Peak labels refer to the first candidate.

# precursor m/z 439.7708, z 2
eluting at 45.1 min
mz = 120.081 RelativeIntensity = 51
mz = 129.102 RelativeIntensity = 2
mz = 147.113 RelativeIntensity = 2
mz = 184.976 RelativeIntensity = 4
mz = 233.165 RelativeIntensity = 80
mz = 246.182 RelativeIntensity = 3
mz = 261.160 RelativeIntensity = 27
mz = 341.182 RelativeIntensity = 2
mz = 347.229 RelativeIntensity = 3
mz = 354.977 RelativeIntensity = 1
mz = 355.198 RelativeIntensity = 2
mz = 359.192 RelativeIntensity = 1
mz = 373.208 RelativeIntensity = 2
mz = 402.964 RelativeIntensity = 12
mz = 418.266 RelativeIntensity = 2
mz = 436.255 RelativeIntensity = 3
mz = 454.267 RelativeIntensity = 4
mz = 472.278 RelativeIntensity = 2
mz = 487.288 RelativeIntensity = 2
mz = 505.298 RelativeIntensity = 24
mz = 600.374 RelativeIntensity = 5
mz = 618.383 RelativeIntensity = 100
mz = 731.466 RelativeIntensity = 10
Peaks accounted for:
immonium F: 120.08
y1-H2O: 129.10
y1: 147.11
a2: 233.17
y2: 246.18
b2: 261.16
y3: 347.23
int SATV: 359.19
int LSAT: 373.21
y4: 418.27
y5-H2O: 487.29
y5: 505.30
y6-H2O: 600.37
y6: 618.38
y7: 731.47
Suggested sequence: FLLSATVK [99%]
Theoretical neutral mass: 877.5273 Da
Mass error: -0.3 ppm
Share of listed intensity explained: 91%
Protein: Conserved oligomeric Golgi complex subunit 6 (COG6, Q9Y2V7)
Protein positions: 602-609
Species: Homo sapiens
Precursor neutral mass: 877.527 Da

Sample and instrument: The sample analysed here came from Homo sapiens. The spectra were recorded with HCD fragmentation.